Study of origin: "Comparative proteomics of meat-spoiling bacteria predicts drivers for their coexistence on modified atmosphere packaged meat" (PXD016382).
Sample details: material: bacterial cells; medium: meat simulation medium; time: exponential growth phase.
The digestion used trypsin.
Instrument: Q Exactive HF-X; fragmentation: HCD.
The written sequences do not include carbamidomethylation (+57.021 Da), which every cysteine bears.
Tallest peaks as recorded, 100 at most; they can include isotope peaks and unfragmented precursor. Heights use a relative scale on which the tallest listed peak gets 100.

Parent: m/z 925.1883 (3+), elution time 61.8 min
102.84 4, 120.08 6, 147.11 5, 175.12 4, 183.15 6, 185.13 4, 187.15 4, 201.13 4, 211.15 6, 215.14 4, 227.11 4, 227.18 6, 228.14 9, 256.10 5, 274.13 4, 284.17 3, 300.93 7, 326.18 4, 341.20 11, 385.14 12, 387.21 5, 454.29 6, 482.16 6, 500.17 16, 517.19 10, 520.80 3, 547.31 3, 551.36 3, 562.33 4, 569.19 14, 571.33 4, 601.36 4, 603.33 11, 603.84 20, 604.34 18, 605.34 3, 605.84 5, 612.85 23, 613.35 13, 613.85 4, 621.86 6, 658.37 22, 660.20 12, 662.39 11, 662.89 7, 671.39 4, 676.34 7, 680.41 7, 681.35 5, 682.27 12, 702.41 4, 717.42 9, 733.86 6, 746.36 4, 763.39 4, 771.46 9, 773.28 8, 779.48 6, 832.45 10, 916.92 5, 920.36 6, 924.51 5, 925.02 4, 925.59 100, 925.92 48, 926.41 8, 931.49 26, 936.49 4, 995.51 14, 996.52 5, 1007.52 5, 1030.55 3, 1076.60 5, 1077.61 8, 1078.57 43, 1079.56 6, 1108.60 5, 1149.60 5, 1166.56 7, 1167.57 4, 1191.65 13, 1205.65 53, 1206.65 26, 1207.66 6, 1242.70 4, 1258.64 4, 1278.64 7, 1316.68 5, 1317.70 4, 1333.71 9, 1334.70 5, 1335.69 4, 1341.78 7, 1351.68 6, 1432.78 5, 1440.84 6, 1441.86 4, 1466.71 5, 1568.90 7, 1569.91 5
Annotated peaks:
175.12	y1 +R
547.31	y5
717.42	y7 +IG
832.45	y8 +D
995.51	y9 +Y
1108.60	y10 +L
1205.65	y11 +P
603.33	y11++
1333.71	y12 +Q
1432.78	y13 +V
215.14	b2 +IT
702.41	b6
520.80	b9++ +PQL
571.33	b10++ +T
1242.70	b11 +T
621.86	b11++
1341.78	b12 +V
671.39	b12++
1440.84	b13 +V
1568.90	b14 +Q
1316.68	y12-NH3
612.85	b11-H2O++
662.39	b12-H2O++
187.15	a2
228.14	int(GAV)
613.35	b11-H2O++ 13C
613.85	b11-H2O++ 13C2
662.89	b12-H2O++ 13C
996.52	y9 13C
1206.65	y11 13C
1207.66	y11 13C2
1569.91	b14 13C
Top candidate: ITLM[Oxidation]ARPQLTTVVQPLYDIGAVAMR, 99%
Mods: oxidation on M4
Calculated mass: 2772.5030 Da
Precursor error: +14.4 ppm
Intensity explained: 31%
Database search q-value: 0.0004
Protein: Catabolite control protein A (ccpA, A0A1D2KYW2)
Position in protein: 279-303
Neutral mass: 2772.543 Da